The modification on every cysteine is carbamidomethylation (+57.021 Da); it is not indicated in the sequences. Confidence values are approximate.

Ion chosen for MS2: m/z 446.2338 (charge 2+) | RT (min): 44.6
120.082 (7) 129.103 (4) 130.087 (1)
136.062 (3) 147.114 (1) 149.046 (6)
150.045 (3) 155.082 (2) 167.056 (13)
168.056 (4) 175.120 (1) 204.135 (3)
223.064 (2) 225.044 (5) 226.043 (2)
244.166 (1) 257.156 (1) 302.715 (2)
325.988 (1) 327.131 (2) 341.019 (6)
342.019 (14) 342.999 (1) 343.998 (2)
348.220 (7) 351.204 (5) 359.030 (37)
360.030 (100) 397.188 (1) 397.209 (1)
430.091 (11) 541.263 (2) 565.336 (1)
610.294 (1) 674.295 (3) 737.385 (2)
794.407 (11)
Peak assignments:
147.114,y1
204.135,y2
351.204,y3
565.336,y5
737.385,y7
794.407,y8
155.082,b2
327.131,b4
541.263,b6
129.103,y1-H2O
130.087,y1-NH3
120.082,immonium F
Putative peptide: PGGDTIFGK - 0.90
Mods: none
Molecular formula: C40H62N10O13
Theoretical neutral mass: 890.4498 Da
Cleavages seen: 6 of 8
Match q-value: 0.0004
Protein match: Adenosine 5'-monophosphoramidase HINT1 (HINT1, P49773)
Location: 13-21
Organism: Homo sapiens

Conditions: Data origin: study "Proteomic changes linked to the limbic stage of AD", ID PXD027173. The biological material was derived from Homo sapiens. Sample conditions: material: brain tissue, perirhinal cortex; clinical group: Alzheimer's disease (Braak stage III-IV); extract: Fe(III)-IMAC phosphopeptide enrichment. Proteins were proteolysed with trypsin. The measurements used Q Exactive HF as the mass spectrometer and HCD for fragmentation.